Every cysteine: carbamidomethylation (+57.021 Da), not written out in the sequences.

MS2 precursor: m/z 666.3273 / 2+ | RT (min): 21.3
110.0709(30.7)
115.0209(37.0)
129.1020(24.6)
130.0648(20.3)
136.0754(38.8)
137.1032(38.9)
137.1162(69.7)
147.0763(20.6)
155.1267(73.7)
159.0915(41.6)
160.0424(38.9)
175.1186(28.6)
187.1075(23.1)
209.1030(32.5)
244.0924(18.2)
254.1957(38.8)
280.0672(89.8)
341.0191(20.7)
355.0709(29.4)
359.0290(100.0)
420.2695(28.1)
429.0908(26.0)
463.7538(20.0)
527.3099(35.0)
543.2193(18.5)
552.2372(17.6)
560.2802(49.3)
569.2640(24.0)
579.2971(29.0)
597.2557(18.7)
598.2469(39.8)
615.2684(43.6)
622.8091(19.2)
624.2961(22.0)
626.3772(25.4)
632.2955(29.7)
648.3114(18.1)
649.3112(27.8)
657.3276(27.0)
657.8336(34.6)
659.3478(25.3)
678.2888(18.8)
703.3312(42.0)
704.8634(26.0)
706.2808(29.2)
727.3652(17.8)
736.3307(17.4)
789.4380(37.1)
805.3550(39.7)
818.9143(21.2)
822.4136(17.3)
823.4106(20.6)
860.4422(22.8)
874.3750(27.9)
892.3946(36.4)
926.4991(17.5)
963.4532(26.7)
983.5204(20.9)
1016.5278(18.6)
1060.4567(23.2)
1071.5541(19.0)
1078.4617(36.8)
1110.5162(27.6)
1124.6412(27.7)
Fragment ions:
155.13  y1 +K(+8)
254.20  y2 +V
527.31  y4 +SW
626.38  y5 +V
789.44  y6 +Y
926.50  y7 +H
463.75  y7++
983.52  y8 +G
579.30  y10++ +SS
622.81  y11++ +S
543.22  b6
706.28  b7 +Y
805.36  b8 +V
1078.46  b10 +SW
137.12  y1-H2O
244.09  b3-H2O
874.38  b9-H2O
1060.46  b10-H2O
147.08  a2
678.29  a7
657.33  precursor-H2O++
110.07  imm H
136.08  imm Y
159.09  imm W
657.83  precursor-H2O++ 13C
Top hit: SSSSGHYVSWVK(+8) (confidence 0.99)
Mods: a heavy SILAC label on K12
Molecular formula: C53[13C]6H86N14[15N]2O19
Theoretical neutral mass: 1330.6397 Da
Bond coverage: 9 of 11
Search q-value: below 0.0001
Protein: Ubiquitin carboxyl-terminal hydrolase 14 (USP14, P54578)
Position in protein: 430-441

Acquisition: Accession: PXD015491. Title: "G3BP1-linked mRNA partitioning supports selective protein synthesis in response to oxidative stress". Sample: Homo sapiens. Experimental condition: strain: PC-3; material: cells; extract: streptavidin pull-down of APEX-biotinylated proteins; silac mix: light empty-vector APEX control and heavy APEX-G3BP1. Cleavage enzyme: trypsin. Instrument: Orbitrap Fusion Lumos, HCD.